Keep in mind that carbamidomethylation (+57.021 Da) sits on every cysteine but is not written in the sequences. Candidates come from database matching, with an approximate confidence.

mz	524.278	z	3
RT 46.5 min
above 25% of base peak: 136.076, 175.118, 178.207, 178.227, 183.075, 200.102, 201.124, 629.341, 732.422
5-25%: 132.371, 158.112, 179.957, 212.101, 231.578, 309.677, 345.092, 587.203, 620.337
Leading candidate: AQNPDAK[+114.0429]TTELIR
ID confidence: 0.90
PTMs: a diglycine remnant of ubiquitin on K7
Elemental formula: C65H111N21O24
Share of listed intensity explained: 33%
Source protein: Transcription factor A, mitochondrial (TFAM, Q00059)
Residues: 70-82
Protein's organism: Homo sapiens
Order not shown by the fragments: A1-Q2, P4-K7, T8-I12
Matched peaks:
  175.118 y1
  183.075 b2-NH3
  200.102 b2
  620.337 y10-H2O²⁺
  629.341 y10²⁺
  732.422 y6

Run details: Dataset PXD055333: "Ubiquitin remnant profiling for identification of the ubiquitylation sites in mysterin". In terms of species, the sample is from Homo sapiens. Sample conditions: strain: HEK293T; material: cells; genotype: mysterin ATPase mutant (K2426A/K2775A) overexpression; extract: K-ε-GG ubiquitin remnant peptide enrichment. The protease used was trypsin. Peptides were fragmented with HCD and the spectra were recorded on Orbitrap Fusion Lumos.